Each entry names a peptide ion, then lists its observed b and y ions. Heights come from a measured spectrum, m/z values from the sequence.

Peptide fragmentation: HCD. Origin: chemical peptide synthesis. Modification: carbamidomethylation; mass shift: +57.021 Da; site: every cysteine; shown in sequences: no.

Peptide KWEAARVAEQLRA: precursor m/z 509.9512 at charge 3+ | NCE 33
487.299   30 y4+
507.296   40 y9++
542.815   150 y10++
607.336   559 y11++
616.341   20 y5+
687.378   20 y6+
700.376   999 y12++
786.447   10 y7+

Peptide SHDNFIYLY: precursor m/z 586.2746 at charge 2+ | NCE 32
182.081   649 y1+
225.098   110 b2+
295.165   440 y2+
340.125   80 b3+
357.664   20 b6++
454.168   140 b4+
458.229   20 y3+
601.237   829 b5+
714.321   999 b6+
877.384   679 b7+
990.468   90 b8+

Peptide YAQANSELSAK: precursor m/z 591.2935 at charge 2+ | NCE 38
147.113   509 y1+
218.150   380 y2+
235.108   470 b2+
305.182   999 y3+
363.166   260 b3+
418.266   709 y4+
434.203   80 b4+
547.309   240 y5+
634.341   460 y6+
748.384   579 y7+
819.421   849 y8+
947.479   140 y9+
1018.516   220 y10+

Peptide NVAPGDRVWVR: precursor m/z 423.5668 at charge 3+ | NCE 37
175.119   999 y1+
214.119   230 b2+
274.187   70 y2+
285.156   60 b3+
358.222   330 y5++
382.208   20 b4+
415.735   60 y6++
444.246   350 y7++
460.267   180 y3+
492.772   879 y8++
528.291   689 y9++
559.335   170 y4+
577.825   70 y10++

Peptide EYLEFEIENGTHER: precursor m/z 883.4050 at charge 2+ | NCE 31
175.119   180 y1+
293.113   679 b2+
304.162   130 y2+
406.197   250 b3+
441.220   130 y3+
478.233   50 y8++
535.240   190 b4+
542.268   80 y4+
542.755   30 y9++
599.290   250 y5+
616.289   180 y10++
680.810   170 y11++
682.308   120 b5+
713.333   440 y6+
737.352   260 y12++
811.351   140 b6+
818.884   50 y13++
842.375   849 y7+
955.459   779 y8+
1084.502   839 y9+
1231.570   999 y10+
1360.613   529 y11+
1473.697   150 y12+
1591.691   20 b13+

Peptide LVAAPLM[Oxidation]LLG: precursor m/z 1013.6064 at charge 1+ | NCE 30
213.160   141 b2+
284.197   423 b3+
355.234   206 b4+
449.243   141 y4+
452.287   163 b5+
565.371   98 b6+
659.380   999 y6+
712.406   228 b7+
730.417   271 y7+
825.490   228 b8+

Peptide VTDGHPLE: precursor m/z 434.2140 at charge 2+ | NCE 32
148.060   110 y1+
201.123   270 b2+
261.145   130 y2+
358.197   999 y3+
384.680   20 y7++
495.256   80 y4+
510.231   70 b5+
552.278   200 y5+
667.305   529 y6+
768.352   859 y7+

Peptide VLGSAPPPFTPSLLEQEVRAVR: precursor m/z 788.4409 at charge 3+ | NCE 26
213.160   70 b2+
270.181   30 b3+
357.213   20 b4+
428.250   80 b5+
429.251   10 y7++
749.423   10 y13++
871.483   70 y15++
920.010   180 y16++
968.536   999 y17++
1004.055   100 y18++
1047.571   40 y19++
1076.081   250 y20++

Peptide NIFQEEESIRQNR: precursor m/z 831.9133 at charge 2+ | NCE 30
175.119   500 y1+
228.134   999 b2+
516.265   500 y8++
718.350   999 y11++

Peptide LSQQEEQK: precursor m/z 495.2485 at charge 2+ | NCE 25
147.113   330 y1+
201.123   589 b2+
275.171   190 y2+
329.182   60 b3+
395.190   529 y6++
404.214   100 y3+
438.707   340 y7++
457.241   80 b4+
533.257   300 y4+
586.283   30 b5+
661.315   500 y5+
715.326   30 b6+
789.374   699 y6+
843.384   30 b7+
876.406   999 y7+

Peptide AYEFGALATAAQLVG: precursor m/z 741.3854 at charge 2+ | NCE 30
175.108   849 y2+
235.108   999 b2+
288.192   150 y3+
364.150   709 b3+
416.250   80 y4+
511.219   160 b4+
639.277   619 b6+
752.361   400 b7+
823.398   430 b8+
924.446   310 b9+
995.483   350 b10+
1066.520   310 b11+
1194.579   310 b12+
1307.663   180 b13+

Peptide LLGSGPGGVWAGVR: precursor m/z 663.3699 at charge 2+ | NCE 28
175.119   200 y1+
227.175   320 b2+
284.197   120 b3+
331.209   140 y3+
371.229   80 b4+
402.246   120 y4+
428.250   110 b5+
449.748   330 y9++
478.259   260 y10++
521.775   150 y11++
550.286   430 y12++
588.325   320 y5+
606.828   220 y13++
639.346   40 b8+
687.394   80 y6+
744.415   160 y7+
801.437   120 y8+
898.489   669 y9+
955.511   519 y10+
1042.543   190 y11+
1099.564   999 y12+

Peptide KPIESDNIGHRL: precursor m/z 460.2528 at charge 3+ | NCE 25
213.135   30 y3++
226.155   20 b2+
241.645   120 y4++
288.203   30 y2+
298.187   60 y5++
335.674   10 b6++
339.239   30 b3+
355.209   70 y6++
392.695   60 b7++
425.262   150 y3+
449.237   80 b8++
456.238   30 y8++
468.282   30 b4+
482.283   999 y4+
520.760   60 y9++
555.314   20 b5+
577.302   110 y10++
595.367   70 y5+
624.328   10 b11++
625.828   609 y11++
670.341   130 b6+
709.410   20 y6+
784.384   460 b7+
897.468   20 b8+
911.469   30 y8+
1040.512   50 y9+